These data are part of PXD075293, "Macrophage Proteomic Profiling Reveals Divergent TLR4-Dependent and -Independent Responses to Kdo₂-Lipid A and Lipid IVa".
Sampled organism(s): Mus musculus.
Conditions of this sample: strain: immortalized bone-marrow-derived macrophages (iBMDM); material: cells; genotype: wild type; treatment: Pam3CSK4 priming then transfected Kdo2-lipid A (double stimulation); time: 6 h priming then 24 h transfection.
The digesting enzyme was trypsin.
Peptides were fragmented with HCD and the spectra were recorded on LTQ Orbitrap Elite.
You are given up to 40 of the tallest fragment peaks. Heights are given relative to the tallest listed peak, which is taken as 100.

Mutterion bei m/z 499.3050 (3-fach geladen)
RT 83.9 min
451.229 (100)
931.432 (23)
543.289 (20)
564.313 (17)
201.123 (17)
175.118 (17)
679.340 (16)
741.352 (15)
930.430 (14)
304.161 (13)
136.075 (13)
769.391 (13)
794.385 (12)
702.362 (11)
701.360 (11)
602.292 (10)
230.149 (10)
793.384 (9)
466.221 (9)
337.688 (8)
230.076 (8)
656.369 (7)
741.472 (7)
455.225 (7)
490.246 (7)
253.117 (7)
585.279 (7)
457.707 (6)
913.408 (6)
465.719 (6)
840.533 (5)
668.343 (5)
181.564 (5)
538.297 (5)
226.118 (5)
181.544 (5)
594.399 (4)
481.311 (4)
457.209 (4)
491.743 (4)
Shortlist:
1) K(cam)PLVVFVLGGPGAGK: 0.25
2) (cam)-KPLVVFVLGGPGAGK: 0.05
Positional isomers that this scan does not fully resolve.
Neutral mass: 1494.893 Da
Peak identities (top candidate): 543.289: y7, 656.369: y8, 594.399: b5, 741.472: b6, 840.533: b7